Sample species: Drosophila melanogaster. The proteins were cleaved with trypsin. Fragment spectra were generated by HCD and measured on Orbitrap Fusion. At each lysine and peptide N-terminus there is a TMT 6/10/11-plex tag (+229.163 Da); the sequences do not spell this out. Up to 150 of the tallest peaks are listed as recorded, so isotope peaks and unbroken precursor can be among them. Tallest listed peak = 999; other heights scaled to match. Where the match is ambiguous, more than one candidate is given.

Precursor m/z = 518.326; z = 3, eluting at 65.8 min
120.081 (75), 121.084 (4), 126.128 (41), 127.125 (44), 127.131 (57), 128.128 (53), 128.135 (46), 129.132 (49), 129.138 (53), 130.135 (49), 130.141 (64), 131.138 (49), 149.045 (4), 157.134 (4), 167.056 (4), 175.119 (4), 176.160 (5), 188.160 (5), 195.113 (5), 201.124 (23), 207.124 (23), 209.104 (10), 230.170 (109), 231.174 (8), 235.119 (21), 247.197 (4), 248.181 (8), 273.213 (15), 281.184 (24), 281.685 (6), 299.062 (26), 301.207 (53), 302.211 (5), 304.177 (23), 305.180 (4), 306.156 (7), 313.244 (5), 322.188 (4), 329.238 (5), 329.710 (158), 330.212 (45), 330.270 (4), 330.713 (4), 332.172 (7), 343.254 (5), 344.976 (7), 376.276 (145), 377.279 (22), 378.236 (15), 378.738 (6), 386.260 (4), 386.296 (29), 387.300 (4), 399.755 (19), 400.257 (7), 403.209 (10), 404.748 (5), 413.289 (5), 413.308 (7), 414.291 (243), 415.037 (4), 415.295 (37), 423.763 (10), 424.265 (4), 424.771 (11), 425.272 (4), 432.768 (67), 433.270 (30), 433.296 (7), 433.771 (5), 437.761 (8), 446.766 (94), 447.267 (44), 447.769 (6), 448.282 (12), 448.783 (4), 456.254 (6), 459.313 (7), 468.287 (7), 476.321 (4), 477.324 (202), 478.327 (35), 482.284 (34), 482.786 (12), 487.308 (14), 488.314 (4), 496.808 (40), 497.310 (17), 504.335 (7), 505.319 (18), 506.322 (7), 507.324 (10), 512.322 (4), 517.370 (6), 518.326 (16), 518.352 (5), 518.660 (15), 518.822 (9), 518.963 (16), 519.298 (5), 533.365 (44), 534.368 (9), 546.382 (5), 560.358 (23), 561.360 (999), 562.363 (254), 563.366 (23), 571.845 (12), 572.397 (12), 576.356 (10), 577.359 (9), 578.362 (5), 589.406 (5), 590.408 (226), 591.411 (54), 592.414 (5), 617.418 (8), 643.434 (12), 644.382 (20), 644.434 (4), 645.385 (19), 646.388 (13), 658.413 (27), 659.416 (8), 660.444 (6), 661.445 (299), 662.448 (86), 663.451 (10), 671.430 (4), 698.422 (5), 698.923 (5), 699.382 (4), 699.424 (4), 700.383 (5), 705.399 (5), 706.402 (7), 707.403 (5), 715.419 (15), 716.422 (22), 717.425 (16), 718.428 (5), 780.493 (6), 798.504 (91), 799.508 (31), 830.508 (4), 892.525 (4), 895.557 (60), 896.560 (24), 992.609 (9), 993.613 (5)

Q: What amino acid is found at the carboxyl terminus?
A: K (lysine).

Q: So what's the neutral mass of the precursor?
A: 1551.956 Da, obtained as 3 × (m/z − 1.00728).

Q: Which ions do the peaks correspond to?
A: y1 = 376.28; y2 = 477.32; y3 = 590.41; y4 = 661.45; y5 = 798.50; y5++ = 399.76; y6 = 895.56; y6++ = 448.28; y7 = 992.61; y7++ = 496.81; b1 = 301.21; b2 = 414.29; b3 = 561.36; b4 = 658.41; b6 = 892.53; b6++ = 446.77; b7++ = 482.28; y2-H2O = 459.31; y3-H2O = 572.40; y4-H2O = 643.43; y5-H2O = 780.49; b6-H2O++ = 437.76; a1 = 273.21; a2 = 386.30; a3 = 533.37; precursor-H2O+++ = 512.32; precursor+++ = 518.33; int. PP = 195.11; int. PH-CO = 207.12; int. HA = 209.10; int. PH = 235.12; int. PHA = 306.16; int. HAL = 322.19; int. PPH = 332.17; int. PPHA = 403.21; imm(F) = 120.08; cleaved tag = 230.17; tag reporter = 126.13; tag reporter = 127.13; tag reporter = 127.13; tag reporter = 128.13; tag reporter = 128.14; tag reporter = 129.13; tag reporter = 129.14; tag reporter = 130.14; tag reporter = 130.14; tag reporter = 131.14; imm(F) isotope = 121.08; cleaved tag isotope = 231.17; b1 isotope = 302.21; y1 isotope = 377.28; a2 isotope = 387.30; y5++ isotope = 400.26; b2 isotope = 415.30; b6++ isotope = 447.27; b6++ 2nd isotope = 447.77; y6++ isotope = 448.78; y2 isotope = 478.33; b7++ isotope = 482.79; y7++ isotope = 497.31; precursor+++ isotope = 518.66; a3 isotope = 534.37; b3 isotope = 562.36; b3 2nd isotope = 563.37; y3 isotope = 591.41; y3 2nd isotope = 592.41; y4-H2O isotope = 644.43; b4 isotope = 659.42; y4 isotope = 662.45; y4 2nd isotope = 663.45; y5 isotope = 799.51; y6 isotope = 896.56; y7 isotope = 993.61

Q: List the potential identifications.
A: AIFPPHALTK
Est. probability: 99%
Competing matches: none close